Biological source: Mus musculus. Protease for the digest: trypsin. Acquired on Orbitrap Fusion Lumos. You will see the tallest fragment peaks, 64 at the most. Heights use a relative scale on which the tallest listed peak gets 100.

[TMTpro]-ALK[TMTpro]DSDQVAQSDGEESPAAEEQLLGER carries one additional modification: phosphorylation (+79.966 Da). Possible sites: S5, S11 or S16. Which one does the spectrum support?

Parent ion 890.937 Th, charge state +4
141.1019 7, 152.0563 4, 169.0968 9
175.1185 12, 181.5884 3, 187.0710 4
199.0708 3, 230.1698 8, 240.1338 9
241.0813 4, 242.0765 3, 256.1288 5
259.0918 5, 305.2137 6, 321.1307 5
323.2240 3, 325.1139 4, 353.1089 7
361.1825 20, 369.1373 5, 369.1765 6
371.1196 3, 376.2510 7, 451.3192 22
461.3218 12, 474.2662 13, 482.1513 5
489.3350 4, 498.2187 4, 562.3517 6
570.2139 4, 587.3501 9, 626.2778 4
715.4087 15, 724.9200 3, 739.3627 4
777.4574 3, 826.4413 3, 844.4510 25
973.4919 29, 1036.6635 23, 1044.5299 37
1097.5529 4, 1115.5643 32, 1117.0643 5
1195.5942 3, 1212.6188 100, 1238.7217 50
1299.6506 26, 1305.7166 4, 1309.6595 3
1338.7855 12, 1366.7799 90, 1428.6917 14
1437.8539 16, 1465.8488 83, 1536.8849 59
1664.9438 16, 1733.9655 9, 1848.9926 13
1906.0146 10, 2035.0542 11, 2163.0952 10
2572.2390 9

Compatible with y12 at 1299.6506 and y13 at 1428.6917: S11. Not compatible: S16. The evidence from b7 at 1366.7799, b8 at 1465.8488 and b9 at 1536.8849 fits S11 and not S5. Assigned site S11: [TMTpro]-ALK[TMTpro]DSDQVAQS[Phospho]DGEESPAAEEQLLGER.

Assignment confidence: secure
Ions assigned: y1 175.1185, y3 361.1825, y4 474.2662, y5 587.3501, y6 715.4087, y7 844.4510, y8 973.4919, y9 1044.5299, y10 1115.5643, y11 1212.6188, y12 1299.6506, y13 1428.6917, b1 376.2510, b2 489.3350, b3^2 461.3218, b4 1036.6635, b5^2 562.3517, b6 1238.7217, b7 1366.7799, b8 1465.8488, b9 1536.8849, b10 1664.9438, y7-H2O 826.4413, y10-H2O 1097.5529, y11-NH3 1195.5942, b8-NH3^2 724.9200, b11-H3PO4 1733.9655, b12-H3PO4 1848.9926, b13-H3PO4 1906.0146, b14-H3PO4 2035.0542, a7 1338.7855, a8 1437.8539, int(PA-CO) 141.1019, int(PA) 169.0968, int(GE) 187.0710, int(PAA) 240.1338, int(EE-H2O) 241.0813, int(SPA) 256.1288, int(EE) 259.0918, int(PAAE) 369.1765, int(PAAEE) 498.2187, int(PAAEEQ) 626.2778, tag ion 305.2137